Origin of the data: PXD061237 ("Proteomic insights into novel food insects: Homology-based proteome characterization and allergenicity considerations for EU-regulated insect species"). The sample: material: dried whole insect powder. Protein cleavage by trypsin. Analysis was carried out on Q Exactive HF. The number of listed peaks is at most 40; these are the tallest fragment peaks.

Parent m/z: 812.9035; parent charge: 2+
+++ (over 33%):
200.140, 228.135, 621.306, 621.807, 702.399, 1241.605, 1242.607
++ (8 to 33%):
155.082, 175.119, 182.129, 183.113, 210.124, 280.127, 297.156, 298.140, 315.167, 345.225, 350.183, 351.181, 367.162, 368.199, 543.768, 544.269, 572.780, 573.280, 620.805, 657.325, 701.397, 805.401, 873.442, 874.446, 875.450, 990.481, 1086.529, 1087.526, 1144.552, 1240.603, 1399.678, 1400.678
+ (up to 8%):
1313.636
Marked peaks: 175.12 is y1 +R, 345.23 is y3 +AV, 701.40 is y7, 873.44 is y9 +GD, 228.14 is b2 +QV, 315.17 is b3 +S, 210.12 is b2-H2O, 297.16 is b3-H2O, 298.14 is b3-NH3, 200.14 is a2, 367.16 is internal PGPD
Interpretation: QVSAPGPDGDGLGEAVR
P(correct): 90%
Competing matches: nothing close
Modifications: none
Molecular formula: C67H109N21O26
Calculated mass: 1623.7853 Da
Error: +4.4 ppm
Backbone bonds with an ion: 6 of 16
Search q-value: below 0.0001
Source protein: Endocuticle structural glycoprotein Abd-3 (Abd-3, A0A222NTA2)
Residues: 51-67
Residues the ladder does not order: Q1-V2, A4-D8, G9-D10, G11-E14, A15-V16